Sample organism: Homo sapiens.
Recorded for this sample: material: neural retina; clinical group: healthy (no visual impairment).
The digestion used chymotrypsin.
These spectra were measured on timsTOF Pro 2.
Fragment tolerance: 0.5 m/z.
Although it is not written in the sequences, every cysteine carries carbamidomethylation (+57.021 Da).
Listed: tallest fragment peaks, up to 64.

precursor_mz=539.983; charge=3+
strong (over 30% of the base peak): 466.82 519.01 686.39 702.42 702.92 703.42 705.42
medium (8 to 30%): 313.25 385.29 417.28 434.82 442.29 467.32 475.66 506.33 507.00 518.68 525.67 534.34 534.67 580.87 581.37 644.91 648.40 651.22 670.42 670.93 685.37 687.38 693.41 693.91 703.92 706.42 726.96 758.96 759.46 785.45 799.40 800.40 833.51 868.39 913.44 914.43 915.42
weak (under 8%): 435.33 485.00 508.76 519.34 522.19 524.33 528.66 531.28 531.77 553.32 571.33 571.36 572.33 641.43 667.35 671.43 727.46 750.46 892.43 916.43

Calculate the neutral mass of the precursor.
1616.927 Da; that is (m/z − 1.00728) times 3.

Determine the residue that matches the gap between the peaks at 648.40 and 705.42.
The interval measures 57.02 and matches glycine (G), residue mass 57.02.

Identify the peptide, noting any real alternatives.
TLDKLDVKGKRVVM(+15.99)
ID confidence: near certain, 99%

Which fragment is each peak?
417.28 -> y7^2+, 466.82 -> y8^2+, 524.33 -> y9^2+, 553.32 -> b5-18, 571.33 -> b5, 580.87 -> y10^2+, 644.91 -> y11^2+, 648.40 -> y5, 686.39 -> b6, 687.38 -> b6 13C, 702.42 -> y12^2+, 705.42 -> y6, 706.42 -> y6 13C, 726.96 -> b13^2+, 758.96 -> y13^2+, 785.45 -> b7, 833.51 -> y7, 913.44 -> b8

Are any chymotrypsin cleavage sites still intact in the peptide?
Yes: after L2 and L5 (2 in all).

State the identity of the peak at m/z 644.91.
m/z 644.91 is y11^2+: the last 11 residues (KLDVKGKRVVM), charge 2+.

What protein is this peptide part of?
Phosphoglycerate kinase 1 (PGK1, P00558), residues 8 to 21.

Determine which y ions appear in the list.
y5, y6, y7, y8, y9, y10, y11, y12 and y13.